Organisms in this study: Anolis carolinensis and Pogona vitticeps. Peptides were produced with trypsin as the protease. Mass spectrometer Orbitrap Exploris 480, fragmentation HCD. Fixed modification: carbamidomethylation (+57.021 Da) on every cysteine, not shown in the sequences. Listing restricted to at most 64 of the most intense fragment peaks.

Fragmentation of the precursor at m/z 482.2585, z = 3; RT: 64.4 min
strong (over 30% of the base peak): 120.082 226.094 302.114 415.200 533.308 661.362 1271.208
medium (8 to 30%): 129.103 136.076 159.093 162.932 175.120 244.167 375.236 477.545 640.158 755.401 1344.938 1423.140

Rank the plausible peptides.
WDLLQQQGTTVR (very high)

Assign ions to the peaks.
y1 = 175.120, y3 = 375.236, y5 = 533.308, y6 = 661.362, b2 = 302.114, b3 = 415.200, Imm-W = 159.093

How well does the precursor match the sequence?
Error in ppm: +4.6 (calculated m/z 482.2563).

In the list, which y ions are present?
y1, y3, y5 and y6.